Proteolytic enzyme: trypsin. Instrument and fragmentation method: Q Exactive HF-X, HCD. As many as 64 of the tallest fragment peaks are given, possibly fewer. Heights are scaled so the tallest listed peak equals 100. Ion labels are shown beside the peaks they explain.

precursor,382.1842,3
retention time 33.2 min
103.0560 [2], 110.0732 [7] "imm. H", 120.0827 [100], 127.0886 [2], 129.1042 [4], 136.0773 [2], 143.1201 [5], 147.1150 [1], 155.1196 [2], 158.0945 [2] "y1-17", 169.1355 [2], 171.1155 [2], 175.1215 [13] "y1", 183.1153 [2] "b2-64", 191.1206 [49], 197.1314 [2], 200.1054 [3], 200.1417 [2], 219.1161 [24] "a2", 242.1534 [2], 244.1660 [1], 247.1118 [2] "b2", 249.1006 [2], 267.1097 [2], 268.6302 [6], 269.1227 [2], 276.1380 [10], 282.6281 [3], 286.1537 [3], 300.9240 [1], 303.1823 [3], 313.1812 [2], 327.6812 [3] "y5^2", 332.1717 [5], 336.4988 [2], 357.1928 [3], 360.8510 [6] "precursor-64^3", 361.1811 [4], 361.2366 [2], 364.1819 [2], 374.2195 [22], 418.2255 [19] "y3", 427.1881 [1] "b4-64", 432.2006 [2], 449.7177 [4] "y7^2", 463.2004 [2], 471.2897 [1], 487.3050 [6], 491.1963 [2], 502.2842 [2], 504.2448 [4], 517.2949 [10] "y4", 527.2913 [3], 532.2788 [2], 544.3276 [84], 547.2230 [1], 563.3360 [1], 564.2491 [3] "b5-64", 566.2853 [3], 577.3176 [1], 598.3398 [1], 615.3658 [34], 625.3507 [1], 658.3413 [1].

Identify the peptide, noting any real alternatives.
- M(+15.99)VDEHVGWR (0.99)
Probable second peptide in the scan: FAGIAQR, 2+, precursor 381.72. Ions: b3 = 276.1380, y2 = 303.1823, y3 = 374.2195, y4 = 487.3050, y5 = 544.3276, y6 = 615.3658